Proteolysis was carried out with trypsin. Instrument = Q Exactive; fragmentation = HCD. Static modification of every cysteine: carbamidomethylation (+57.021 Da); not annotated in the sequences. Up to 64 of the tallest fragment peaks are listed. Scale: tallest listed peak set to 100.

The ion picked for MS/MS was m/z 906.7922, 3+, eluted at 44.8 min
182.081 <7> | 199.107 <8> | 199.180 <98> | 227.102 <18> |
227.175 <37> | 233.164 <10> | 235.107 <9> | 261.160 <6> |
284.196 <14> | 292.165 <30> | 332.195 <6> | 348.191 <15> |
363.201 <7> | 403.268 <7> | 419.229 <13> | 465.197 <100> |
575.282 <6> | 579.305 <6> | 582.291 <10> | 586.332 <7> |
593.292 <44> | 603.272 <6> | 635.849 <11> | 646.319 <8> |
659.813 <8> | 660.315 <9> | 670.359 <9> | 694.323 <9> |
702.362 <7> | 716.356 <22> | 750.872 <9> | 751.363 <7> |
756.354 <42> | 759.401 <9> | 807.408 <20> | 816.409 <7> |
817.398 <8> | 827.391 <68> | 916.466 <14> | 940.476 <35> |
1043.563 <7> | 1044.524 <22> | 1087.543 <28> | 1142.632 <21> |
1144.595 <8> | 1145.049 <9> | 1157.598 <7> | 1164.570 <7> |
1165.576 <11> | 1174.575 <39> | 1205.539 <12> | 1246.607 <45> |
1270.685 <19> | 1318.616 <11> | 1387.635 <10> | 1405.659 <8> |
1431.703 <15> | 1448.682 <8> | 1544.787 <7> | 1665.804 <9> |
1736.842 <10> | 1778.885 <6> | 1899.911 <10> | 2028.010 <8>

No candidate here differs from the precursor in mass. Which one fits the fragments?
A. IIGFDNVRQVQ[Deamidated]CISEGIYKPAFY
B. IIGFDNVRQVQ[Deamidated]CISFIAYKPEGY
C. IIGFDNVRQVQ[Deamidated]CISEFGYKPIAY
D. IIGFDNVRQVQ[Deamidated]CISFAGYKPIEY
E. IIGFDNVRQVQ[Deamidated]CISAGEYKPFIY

It is B, IIGFDNVRQVQ[Deamidated]CISFIAYKPEGY. Matches among the b and y ions: 13 for A, 19 for B, 13 for C, 15 for D and 13 for E.

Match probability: 0.95
Peaks accounted for: 182.08: y1 | 199.11: int(PE-CO) | 199.18: a2 | 227.10: int(PE) | 227.18: b2 | 233.16: int(FI-CO) | 235.11: int(SF) | 261.16: int(FI) | 284.20: b3 | 292.17: int(YK) | 332.20: int(FIA) | 348.19: int(ISF) | 363.20: int(AYK) | 419.23: int(SFIA) | 465.20: y4 | 575.28: y5-H2O | 593.29: y5 | 716.36: b12++ | 756.35: y6 | 759.40: b7 | 807.41: b14-H2O++ | 816.41: b14++ | 827.39: y7 | 940.48: y8 | 1043.56: b9 | 1087.54: y9 | 1142.63: b10 | 1174.58: y10 | 1246.61: y21++ | 1431.70: b12 | 1544.79: b13 | 1778.89: b15